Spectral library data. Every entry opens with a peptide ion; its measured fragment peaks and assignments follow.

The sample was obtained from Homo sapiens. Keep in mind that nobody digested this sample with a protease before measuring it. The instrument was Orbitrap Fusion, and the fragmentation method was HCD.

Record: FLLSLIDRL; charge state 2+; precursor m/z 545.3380
86.10:0.506 "imm. L/I"
92.17:0.032
103.05:0.010
112.09:0.020 "imm. R-NH3"
115.09:0.011
120.08:0.715 "imm. F"
132.10:0.020 "y1"
173.13:0.011 "int. LS-CO"
173.48:0.017
183.11:0.010 "int. LS-H2O"
199.18:0.052 "int. LL-CO"
201.12:0.051 "int. LS"
219.13:0.048
227.18:0.024 "int. LL"
229.12:0.074 "int. ID"
233.16:0.581 "a2"
245.12:0.011
253.17:0.051
261.16:0.358 "b2"
342.20:0.072 "int. LID"
358.21:0.047
374.24:0.062 "b3"
375.24:0.101
383.28:0.013
415.26:0.030 "y7(2+)"
427.29:0.012 "int. LLSL"
436.27:0.013
455.29:0.012
479.79:0.021 "b8(2+)"
488.32:0.263
489.27:0.071
498.30:0.016 "y4-H2O"
522.33:0.012
536.33:0.019 "parent-H2O(2+)"
574.36:0.013 "b5"
601.40:0.308
602.35:0.060
603.35:0.040
611.39:0.029 "y5-H2O"
670.43:0.010
698.42:0.020 "y6-H2O"
699.41:0.014 "y6-NH3"
715.44:0.024
716.43:0.581 "y6"
811.50:0.017 "y7-H2O"
829.51:1.000 "y7"
871.54:0.047
942.60:0.075 "y8"
958.57:0.013 "b8"
Match confidence: 0.98

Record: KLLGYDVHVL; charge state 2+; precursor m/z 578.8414
84.08:0.700 "imm. K-NH3"
86.10:0.134 "imm. L/I"
101.11:0.062 "a1"
110.07:0.949 "imm. H"
129.10:1.000
136.08:0.075 "imm. Y"
166.06:0.049
178.13:0.035
197.17:0.248
199.18:0.045
209.14:0.224 "int. VH-CO"
214.19:0.054 "a2"
220.11:0.047
221.09:0.037 "int. GY"
224.18:0.107 "b2-H2O"
225.16:0.088 "b2-NH3"
231.17:0.092 "y2"
237.13:0.385 "int. VH"
242.19:0.100 "b2"
279.10:0.038 "int. YD"
327.28:0.040 "a3"
336.12:0.126 "int. GYD"
336.20:0.098 "int. VHV"
337.26:0.076 "b3-H2O"
352.16:0.068 "int. DVH"
355.27:0.086 "b3"
368.23:0.232 "y3"
435.19:0.054 "int. GYDV"
449.20:0.133 "int. LGYD"
449.76:0.118
455.25:0.046 "b8-NH3(2+)"
463.76:0.517 "b8(2+)"
467.30:0.155 "y4"
499.30:0.051
513.29:0.312 "b9(2+)"
520.28:0.055
522.30:0.043
544.25:0.071
548.27:0.065
569.84:0.048 "parent-H2O(2+)"
570.33:0.069 "parent-NH3(2+)"
572.25:0.132
575.36:0.054 "b5"
582.33:0.037 "y5"
643.32:0.039
657.34:0.091
671.32:0.129
685.33:0.227
690.38:0.247 "b6"
756.40:0.054
761.46:0.075 "a7"
770.42:0.043
771.44:0.035 "b7-H2O"
772.43:0.046 "b7-NH3"
782.42:0.038
784.40:0.203 "y7-H2O"
789.45:0.480 "b7"
798.41:0.090
802.41:0.181 "y7"
897.48:0.089 "y8-H2O"
898.50:0.065
915.49:0.343 "y8"
926.51:0.262 "b8"
1028.58:0.171 "y9"
Match confidence: 0.99

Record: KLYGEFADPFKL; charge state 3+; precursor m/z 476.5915
102.05:0.046 "imm. E"
120.08:0.974 "imm. F"
129.10:0.756
132.10:0.072 "y1"
136.08:0.129 "imm. Y"
141.07:0.032
159.08:0.043 "int. GE-CO"
173.49:0.046
185.09:0.053 "int. DP-CO"
187.07:0.164 "int. GE"
191.12:0.033 "int. FA-CO"
197.16:0.044
213.09:0.042 "int. DP"
217.13:0.185 "int. PF-CO"
219.11:0.039 "int. FA"
221.09:0.053 "int. YG"
231.15:0.040
242.19:0.086 "b2"
243.17:0.068 "y2-NH3"
245.13:0.121 "int. PF"
247.14:0.041
252.66:0.385 "y4(2+)"
260.20:0.359 "y2"
271.65:0.037
276.17:0.161 "int. FK"
310.18:0.156 "y5(2+)"
334.14:0.140 "int. GEF"
342.15:0.034
345.69:0.036 "y6(2+)"
350.13:0.111 "int. YGE"
355.70:0.038
360.16:0.038 "int. DPF"
373.22:0.118 "int. PFK"
387.24:0.039 "b3-H2O"
391.21:0.039
391.24:0.045
405.21:0.129 "b7(2+)"
405.25:0.115 "b3"
407.27:0.132 "y3"
417.25:0.033
419.23:0.073 "y7(2+)"
453.72:0.033 "b8-H2O(2+)"
461.41:0.034
462.27:0.054 "b4"
462.73:0.176 "b8(2+)"
470.59:0.034 "parent-H2O(3+)"
497.20:0.060 "int. YGEF"
503.28:0.037
504.32:1.000 "y4"
520.20:0.060
563.32:0.063 "a5"
573.30:0.041 "b5-H2O"
591.31:0.640 "b5"
619.35:0.463 "y5"
648.83:0.032 "b11(2+)"
683.27:0.056
690.38:0.215 "y6"
710.39:0.077 "a6"
720.37:0.058 "b6-H2O"
738.38:0.760 "b6"
809.42:0.205 "b7"
837.45:0.048 "y7"
924.45:0.229 "b8"
1168.57:0.053 "b10"
Match confidence: 0.99

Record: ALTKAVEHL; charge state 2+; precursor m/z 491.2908
84.04:0.068 "imm. E-H2O"
84.08:0.347 "imm. K-NH3"
86.10:0.821 "imm. L/I"
102.05:0.054 "imm. E"
110.07:1.000 "imm. H"
129.10:0.662
132.10:0.064 "y1"
143.12:0.047
155.12:0.051
156.08:0.064
157.13:0.738 "a2"
161.09:0.046
173.48:0.072
185.13:0.313 "b2"
187.14:0.136 "int. LT-CO"
200.14:0.157 "int. KA"
212.14:0.083 "int. TK-H2O"
215.14:0.075 "int. LT"
221.10:0.057
223.16:0.052
228.13:0.041
230.15:0.204 "int. TK"
249.10:0.150 "int. EH-H2O"
251.15:0.100 "y2-H2O"
267.11:0.168 "int. EH"
269.16:0.453 "y2"
286.18:0.047 "b3"
301.19:0.042 "int. TKA"
348.71:0.055 "y6(2+)"
361.18:0.047
366.18:0.044 "int. VEH"
380.19:0.095 "y3-H2O"
383.69:0.260
390.23:0.047 "y7-H2O(2+)"
390.68:0.042
391.18:0.042
398.20:0.144 "y3"
399.23:0.225 "y7(2+)"
409.22:0.042
416.74:0.044 "b8-H2O(2+)"
425.74:0.198 "b8(2+)"
432.22:0.059
434.75:0.112
437.22:0.082 "int. AVEH"
455.77:0.070 "y8(2+)"
467.30:0.042 "b5-H2O"
482.29:0.172 "parent-H2O(2+)"
485.31:0.062 "b5"
497.27:0.089 "y4"
512.24:0.053
529.30:0.060
565.31:0.072
568.31:0.361 "y5"
584.38:0.049 "b6"
638.36:0.061
666.36:0.107
684.37:0.040
696.41:0.197 "y6"
713.42:0.175 "b7"
755.44:0.070
766.37:0.132
779.44:0.055 "y7-H2O"
797.45:0.349 "y7"
822.33:0.134
Match confidence: 0.99

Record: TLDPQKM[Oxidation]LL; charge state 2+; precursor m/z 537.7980
84.04:0.051 "imm. Q-NH3"
84.08:0.061 "imm. K-NH3"
86.10:0.410 "imm. L/I"
101.07:0.153 "imm. Q"
110.07:0.029
115.09:0.034
129.10:0.102
132.10:0.094 "y1"
142.12:0.032
143.12:0.059
167.06:0.051
169.13:0.033
173.13:0.085
173.49:0.023
187.14:1.000 "a2"
198.12:0.024 "int. PQ-CO"
201.12:0.028 "int. LD-CO"
212.14:0.023
215.14:0.307 "b2"
226.12:0.117 "int. PQ"
229.12:0.031 "int. LD"
233.13:0.025
239.15:0.034
240.13:0.049
245.19:0.067 "y2"
299.06:0.122
301.06:0.063
330.17:0.251 "b3"
341.15:0.032 "int. DPQ"
354.21:0.104 "int. PQK"
373.22:0.105 "y6(2+)"
389.22:0.025 "int. KM[Oxidation]L"
392.22:0.024 "y3"
415.71:0.080 "b7(2+)"
417.03:0.025
419.24:0.025
430.73:0.078 "y7(2+)"
437.25:0.031
456.32:0.027 "y4-CH4SO"
458.25:0.122
469.24:0.055 "int. DPQK"
472.25:0.307 "b8(2+)"
501.25:0.059 "int. PQKM[Oxidation]"
505.11:0.042
505.80:0.055 "parent-CH4SO(2+)"
520.32:0.072 "y4"
521.14:0.044
528.79:0.054 "parent-H2O(2+)"
550.34:0.032
552.28:0.031
555.28:0.027 "b5"
614.33:0.068 "int. PQKM[Oxidation]L"
616.28:0.040
648.38:0.022 "y5"
681.43:0.084 "y6-CH4SO"
683.37:0.061 "b6"
729.36:0.065
745.43:0.456 "y6"
766.41:0.023 "b7-CH4SO"
796.46:0.046 "y7-CH4SO"
812.40:0.034 "b7-H2O"
830.41:0.163 "b7"
860.45:0.302 "y7"
943.49:0.121 "b8"
Match confidence: 0.99

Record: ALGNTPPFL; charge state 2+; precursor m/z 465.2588
86.10:1.000 "imm. L/I"
98.06:0.028
118.09:0.028
120.08:0.410 "imm. F"
126.05:0.038
126.09:0.026
132.10:0.510 "y1"
143.12:0.033 "int. LG-CO"
157.13:0.331 "a2"
169.10:0.026
171.11:0.041 "int. LG"
172.07:0.032 "int. GN"
173.13:0.041
173.48:0.042
181.10:0.029
185.13:0.156 "b2"
195.11:0.033 "int. PP"
212.14:0.026
216.10:0.052 "int. NT"
217.13:0.122 "int. PF-CO"
229.15:0.039
242.15:0.031 "b3"
245.13:0.107 "int. PF"
255.11:0.066 "int. GNT-H2O"
263.65:0.048
273.12:0.082 "int. GNT"
277.65:0.051
279.17:0.135 "y2"
285.16:0.028 "int. LGN"
314.19:0.031
326.15:0.028
326.18:0.050
327.13:0.028
342.18:0.091 "int. PPF"
356.19:0.038 "b4"
360.19:0.037
368.19:0.023
376.19:0.053
376.22:0.113 "y3"
385.71:0.026
386.21:0.021
394.21:0.024
399.71:0.022
408.19:0.028
412.22:0.037
429.25:0.039 "a5"
432.73:0.059
439.23:0.167 "b5-H2O"
440.21:0.090 "b5-NH3"
456.25:0.110 "parent-H2O(2+)"
456.75:0.087 "parent-NH3(2+)"
457.24:0.339 "b5"
473.28:0.869 "y4"
536.28:0.090 "b6-H2O"
537.27:0.039 "b6-NH3"
554.29:0.070 "b6"
574.32:0.039 "y5"
633.34:0.025 "b7-H2O"
651.35:0.094 "b7"
727.38:0.025 "y7-H2O"
745.39:0.026 "y7"
780.40:0.075 "b8-H2O"
781.39:0.116 "b8-NH3"
798.41:0.276 "b8"
Match confidence: 0.99